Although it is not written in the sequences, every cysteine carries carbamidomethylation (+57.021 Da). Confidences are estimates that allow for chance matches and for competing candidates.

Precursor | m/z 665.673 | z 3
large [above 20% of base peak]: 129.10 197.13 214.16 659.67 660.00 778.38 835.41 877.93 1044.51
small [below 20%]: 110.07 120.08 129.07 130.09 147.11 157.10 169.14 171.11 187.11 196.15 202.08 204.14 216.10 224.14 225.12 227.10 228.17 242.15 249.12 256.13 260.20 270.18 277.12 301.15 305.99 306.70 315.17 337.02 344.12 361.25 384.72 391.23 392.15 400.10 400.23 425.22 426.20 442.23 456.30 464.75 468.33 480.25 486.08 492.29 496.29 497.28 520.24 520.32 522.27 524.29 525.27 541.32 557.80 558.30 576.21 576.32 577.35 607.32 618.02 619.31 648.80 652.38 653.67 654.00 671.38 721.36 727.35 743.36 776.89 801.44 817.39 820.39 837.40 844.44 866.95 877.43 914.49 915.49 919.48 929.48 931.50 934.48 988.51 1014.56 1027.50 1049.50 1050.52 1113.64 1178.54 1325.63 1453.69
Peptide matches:
* QISNVKFEDVGGNDMTLK [near certain]
Modified residues: none | Molecular formula: C85H139N23O30S | Calculated mass: 1993.9779 Da | Matched intensity: 69% | Taxon: Homo sapiens | Residues whose order the peaks leave open: Q1-I2, S3-N4, K6-F7
Explained peaks: 120.08 -> F immonium; 129.10 -> y1-H2O; 130.09 -> y1-NH3; 147.11 -> y1; 157.10 -> VG internal; 202.08 -> SN internal; 214.16 -> a2; 224.14 -> b2-H2O; 225.12 -> b2-NH3; 228.17 -> VK internal; 242.15 -> b2; 249.12 -> FE-CO internal; 260.20 -> y2; 277.12 -> FE internal; 301.15 -> SNV internal; 315.17 -> ISN internal; 344.12 -> GGND internal; 361.25 -> y3; 392.15 -> FED internal; 400.23 -> b7-H2O 2+; 425.22 -> b4-H2O; 426.20 -> b4-NH3; 464.75 -> b8-H2O 2+; 492.29 -> y4; 520.24 -> KFED internal; 522.27 -> b9-H2O 2+; 524.29 -> b5-H2O; 525.27 -> b5-NH3; 607.32 -> y5; 652.38 -> b6-H2O; 659.67 -> p-H2O 3+; 660.00 -> p-H2O 3+ iso1; 721.36 -> y6; 727.35 -> y13 2+; 743.36 -> b14-H2O 2+; 776.89 -> y14 2+; 778.38 -> y7; 817.39 -> y8-H2O; 835.41 -> y8; 877.43 -> y16 2+; 877.93 -> y16 2+ iso1; 929.48 -> b8-NH3; 934.48 -> y9; 1044.51 -> b9-NH3; 1049.50 -> y10; 1178.54 -> y11

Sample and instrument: The sample under study is from Homo sapiens. How were the ions fragmented? By HCD.